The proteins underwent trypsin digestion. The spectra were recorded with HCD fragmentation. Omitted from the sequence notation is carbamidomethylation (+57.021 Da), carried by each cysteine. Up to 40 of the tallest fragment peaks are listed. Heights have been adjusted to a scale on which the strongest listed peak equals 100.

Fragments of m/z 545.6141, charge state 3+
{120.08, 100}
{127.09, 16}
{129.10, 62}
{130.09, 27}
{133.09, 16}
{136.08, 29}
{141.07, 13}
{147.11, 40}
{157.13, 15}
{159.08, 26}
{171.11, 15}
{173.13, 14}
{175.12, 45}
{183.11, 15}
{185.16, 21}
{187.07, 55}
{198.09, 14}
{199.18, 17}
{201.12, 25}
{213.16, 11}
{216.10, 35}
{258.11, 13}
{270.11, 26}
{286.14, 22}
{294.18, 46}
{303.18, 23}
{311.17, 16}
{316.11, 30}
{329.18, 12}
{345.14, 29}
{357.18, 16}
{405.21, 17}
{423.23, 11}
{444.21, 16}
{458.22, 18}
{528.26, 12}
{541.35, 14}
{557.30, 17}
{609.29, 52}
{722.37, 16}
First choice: ISQEVLGDALGEEFK (0.80); ISQEVIGDALGEEFK (0.15)
Interpreted peaks for the first candidate: immonium F 120.08, y1-H2O 129.10, y1-NH3 130.09, y1 147.11, internal-DA-CO 159.08, internal-LG 171.11, a2 173.13, b2-H2O 183.11, internal-VL-CO 185.16, internal-DA 187.07, internal-SQ-H2O 198.09, b2 201.12, internal-VL 213.16, internal-SQ 216.10, internal-QE 258.11, internal-LGD 286.14, y2 294.18, b3-H2O 311.17, internal-GEE 316.11, b3 329.18, internal-SQE 345.14, internal-QEV 357.18, y3-H2O 405.21, y3 423.23, internal-SQEV 444.21, b4 458.22, b5 557.30, y5 609.29, y6 722.37